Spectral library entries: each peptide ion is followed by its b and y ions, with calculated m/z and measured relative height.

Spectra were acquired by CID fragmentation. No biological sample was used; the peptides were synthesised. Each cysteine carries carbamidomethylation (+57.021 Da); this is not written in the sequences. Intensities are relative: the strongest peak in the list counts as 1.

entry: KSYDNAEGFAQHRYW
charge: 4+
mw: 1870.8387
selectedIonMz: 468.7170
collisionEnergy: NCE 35
Mz: [190.1024, 205.0972, 216.1343, 221.1117, 247.6159, 287.4769, 304.6374, 331.1639, 336.4997, 340.1559, 355.5069, 368.1605, 379.1976, 395.1932, 398.5211, 404.6772, 422.2001, 430.7117, 433.1880, 450.2021, 460.2144, 494.2245, 498.5567, 502.2358, 504.2459, 524.2616, 532.7567, 542.2407, 556.5902, 581.9219, 597.2780, 606.2700, 608.2675, 632.7965, 661.3205, 679.3046, 689.8180, 747.3315, 789.3791, 808.3472, 834.3817, 860.4162, 865.3687, 1012.4371]
I: [0.002, 0.023, 0.009, 0.002, 0.004, 0.003, 0.036, 0.021, 0.001, 0.169, 0.002, 0.007, 0.029, 0.010, 0.064, 0.243, 0.186, 0.064, 0.022, 0.037, 0.158, 0.051, 0.009, 0.002, 0.065, 0.008, 1.000, 0.006, 0.025, 0.041, 0.553, 0.008, 0.235, 0.108, 0.019, 0.107, 0.004, 0.002, 0.001, 0.004, 0.001, 0.001, 0.001, 0.001]
label: ["b3++", "y1", "b2", "y4+++", "b4++", "y6+++", "b5++", "y4++", "y7+++", "b6++", "y8+++", "y2", "b3", "y5++", "y9+++", "b7++", "y10+++", "y6++", "b8++", "b12+++", "y11+++", "b4", "y12+++", "b13+++", "y7++", "y3", "y8++", "b10++", "b14+++", "y14+++", "y9++", "b11++", "b5", "y10++", "y4", "b6", "y11++", "y12++", "y5", "b7", "b14++", "y6", "b8", "b9"]

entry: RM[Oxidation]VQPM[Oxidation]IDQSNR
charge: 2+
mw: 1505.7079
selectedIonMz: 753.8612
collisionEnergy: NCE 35
Mz: [289.1619, 304.1438, 366.6854, 376.1939, 388.1831, 403.2122, 440.2031, 444.7251, 502.2386, 504.2525, 531.2708, 552.7587, 566.2679, 602.2930, 609.7839, 619.2794, 675.8107, 732.3635, 775.3589, 879.3989, 888.4430, 976.4517, 1003.4700, 1104.5103, 1131.5286, 1203.5786, 1218.5605, 1332.6035, 1350.6140]
I: [0.012, 0.006, 0.001, 0.010, 0.001, 0.016, 0.011, 0.001, 0.009, 1.000, 0.054, 0.007, 0.002, 0.013, 0.010, 0.025, 0.019, 0.059, 0.010, 0.002, 0.026, 0.048, 0.514, 0.010, 0.012, 0.012, 0.004, 0.028, 0.031]
label: ["y2", "b2", "y6++", "y3", "b6++", "b3", "y7++", "b7++", "b8++", "y4", "b4", "y9++", "b9++", "y10++", "b10++", "y5", "y11++", "y6", "b6", "y7", "b7", "y8", "b8", "y9", "b9", "y10", "b10", "b11", "y11"]

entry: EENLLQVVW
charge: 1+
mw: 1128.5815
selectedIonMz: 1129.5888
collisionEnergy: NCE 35
Mz: [373.1354, 403.2340, 486.2195, 531.2925, 599.3035, 644.3766, 727.3621, 757.4607, 826.4305, 871.5036, 925.4989, 1000.5462]
I: [0.006, 0.001, 0.021, 0.047, 0.051, 0.016, 0.097, 0.005, 0.488, 0.010, 1.000, 0.001]
label: ["b3", "y3", "b4", "y4", "b5", "y5", "b6", "y6", "b7", "y7", "b8", "y8"]

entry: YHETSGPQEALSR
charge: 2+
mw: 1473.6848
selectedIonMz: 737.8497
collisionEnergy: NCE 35
Mz: [262.1510, 301.1295, 352.1903, 375.2350, 400.7167, 429.2274, 430.1721, 446.2722, 450.6960, 515.2172, 531.2198, 550.7358, 575.3148, 587.7886, 607.2778, 618.2518, 650.7938, 656.3180, 675.2733, 703.3734, 772.3260, 800.4261, 857.4476, 900.3846, 944.4796, 1029.4272, 1045.5272, 1100.4644, 1174.5698, 1213.5483, 1300.5804]
I: [0.033, 0.521, 0.006, 0.030, 0.003, 0.001, 0.276, 0.086, 0.002, 0.003, 0.102, 0.004, 0.044, 0.005, 0.015, 0.153, 0.002, 0.351, 0.102, 0.010, 0.005, 0.212, 0.438, 0.027, 0.396, 0.078, 0.612, 0.043, 1.000, 0.064, 0.025]
label: ["y2", "b2", "y6++", "y3", "y7++", "y8++", "b3", "y4", "b8++", "b9++", "b4", "b10++", "y5", "y11++", "b11++", "b5", "b12++", "y12++", "b6", "y6", "b7", "y7", "y8", "b8", "y9", "b9", "y10", "b10", "y11", "b11", "b12"]

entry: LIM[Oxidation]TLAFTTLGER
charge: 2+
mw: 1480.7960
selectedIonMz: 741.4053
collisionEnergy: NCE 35
Mz: [227.1754, 304.1616, 361.1830, 374.2108, 412.2191, 474.2671, 475.2585, 575.3148, 588.3425, 628.3212, 659.3796, 676.3624, 684.8632, 806.4481, 823.4308, 894.4680, 907.4957, 1007.5520, 1008.5435, 1108.5997, 1121.6274, 1178.6489, 1255.6351, 1307.6915]
I: [0.005, 0.039, 0.156, 0.047, 0.003, 0.132, 0.072, 0.166, 0.256, 0.182, 0.230, 0.260, 0.026, 0.125, 0.471, 1.000, 0.085, 0.048, 0.063, 0.112, 0.056, 0.050, 0.053, 0.024]
label: ["b2", "y2", "y3", "b3", "y7++", "y4", "b4", "y5", "b5", "y11++", "b6", "y6", "y12++", "b7", "y7", "y8", "b8", "y9", "b9", "y10", "b10", "b11", "y11", "b12"]

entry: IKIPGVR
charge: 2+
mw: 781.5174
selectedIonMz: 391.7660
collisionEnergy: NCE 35
Mz: [175.1190, 214.6344, 242.1863, 255.1759, 271.1765, 274.1874, 331.2088, 335.2239, 355.2704, 428.2616, 452.3231, 509.3446, 541.3456, 608.4130, 669.4406]
I: [0.039, 0.029, 0.522, 0.002, 0.035, 0.002, 0.014, 0.118, 0.377, 1.000, 0.006, 0.002, 0.986, 0.014, 0.023]
label: ["y1", "y4++", "b2", "b5++", "y5++", "y2", "y3", "y6++", "b3", "y4", "b4", "b5", "y5", "b6", "y6"]

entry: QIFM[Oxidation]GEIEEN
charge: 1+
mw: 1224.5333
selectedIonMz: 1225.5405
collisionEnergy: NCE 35
Mz: [391.1460, 504.2300, 536.2537, 593.2752, 633.2726, 690.2941, 722.3178, 835.4019, 837.3295, 964.4445, 984.3979, 1093.4871, 1097.4819]
I: [0.012, 0.043, 0.131, 0.085, 0.017, 0.081, 0.459, 0.927, 0.360, 0.696, 0.973, 1.000, 0.024]
label: ["y3", "y4", "b4", "b5", "y5", "y6", "b6", "b7", "y7", "b8", "y8", "b9", "y9"]

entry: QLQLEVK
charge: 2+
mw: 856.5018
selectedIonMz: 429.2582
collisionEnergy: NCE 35
Mz: [147.1128, 242.1499, 244.6576, 246.1812, 308.6869, 365.2289, 370.2085, 375.2238, 483.2926, 488.3079, 612.3351, 616.3665, 711.4036, 729.4505]
I: [0.177, 0.090, 0.002, 1.000, 0.239, 0.010, 0.025, 0.918, 0.016, 0.997, 0.198, 0.389, 0.046, 0.023]
label: ["y1", "b2", "y4++", "y2", "y5++", "y6++", "b3", "y3", "b4", "y4", "b5", "y5", "b6", "y6"]

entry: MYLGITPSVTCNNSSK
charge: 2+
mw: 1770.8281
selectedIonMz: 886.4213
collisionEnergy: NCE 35
Mz: [295.1111, 321.1768, 408.1952, 435.2198, 455.2084, 465.2166, 547.2507, 549.2627, 578.3007, 597.7746, 654.3167, 679.3484, 682.8274, 709.2933, 739.3694, 776.4011, 810.3411, 820.9011, 863.4332, 909.4095, 962.5016, 996.4415, 1063.5492, 1093.4943, 1194.5419, 1223.5798, 1307.6260, 1337.6228, 1364.6475, 1451.6658, 1477.7316, 1538.6978, 1625.7299, 1640.7948]
I: [0.022, 0.004, 0.025, 0.009, 0.001, 0.056, 0.029, 0.024, 0.111, 0.028, 0.002, 0.174, 0.018, 0.034, 0.205, 0.009, 0.154, 0.017, 0.011, 0.022, 0.056, 0.031, 0.014, 1.000, 0.749, 0.006, 0.048, 0.005, 0.131, 0.008, 0.015, 0.007, 0.004, 0.001]
label: ["b2", "y3", "b3", "y4", "y8++", "b4", "y10++", "y5", "b5", "y11++", "y12++", "b6", "y13++", "y6", "y14++", "b7", "y7", "y15++", "b8", "y8", "b9", "y9", "b10", "y10", "y11", "b11", "y12", "b12", "y13", "b13", "y14", "b14", "b15", "y15"]

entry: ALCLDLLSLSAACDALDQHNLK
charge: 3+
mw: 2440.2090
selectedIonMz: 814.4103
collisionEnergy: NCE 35
Mz: [256.1530, 260.1969, 320.1823, 345.1591, 374.2398, 434.2378, 458.2432, 511.2987, 527.2698, 573.2701, 607.2852, 639.3573, 678.3223, 686.3542, 721.8383, 778.3803, 799.4382, 821.8963, 867.4683, 878.4384, 886.4703, 934.9803, 938.5054, 992.4938, 999.5543, 1034.4955, 1049.0359, 1053.5323, 1086.5863, 1129.0511, 1148.0591, 1157.6234, 1185.5933, 1213.5630, 1228.6606, 1284.6001, 1355.6372, 1388.6913, 1442.6693, 1503.7181]
I: [0.021, 0.030, 0.016, 0.097, 0.037, 0.004, 0.075, 0.065, 0.336, 0.109, 0.081, 0.090, 0.266, 0.189, 0.369, 0.423, 0.524, 0.229, 0.096, 0.479, 0.113, 0.351, 0.055, 0.786, 0.241, 0.066, 0.938, 0.035, 0.061, 1.000, 0.038, 0.056, 0.023, 0.017, 0.006, 0.045, 0.015, 0.003, 0.010, 0.005]
label: ["y4++", "y2", "y5++", "b3", "y3", "y7++", "b4", "y4", "y9++", "b5", "y10++", "y5", "y12++", "b6", "y13++", "y14++", "b7", "y15++", "y7", "y16++", "b8", "y17++", "y8", "y18++", "b9", "b19++", "y19++", "y9", "b10", "y20++", "b21++", "b11", "y21++", "y10", "b12", "y11", "y12", "b13", "y13", "b14"]

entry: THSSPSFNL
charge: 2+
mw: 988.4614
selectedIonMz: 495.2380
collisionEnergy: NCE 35
Mz: [207.0926, 239.1139, 246.1448, 326.1459, 372.6692, 393.2133, 413.1779, 429.6907, 444.7141, 480.2453, 510.2307, 577.2980, 597.2627, 664.3301, 744.3311, 751.3621, 858.3741]
I: [0.002, 0.034, 0.290, 0.027, 0.103, 0.093, 0.180, 1.000, 0.003, 0.019, 0.021, 0.200, 0.234, 0.020, 0.692, 0.023, 0.504]
label: ["b4++", "b2", "y2", "b3", "b7++", "y3", "b4", "b8++", "y8++", "y4", "b5", "y5", "b6", "y6", "b7", "y7", "b8"]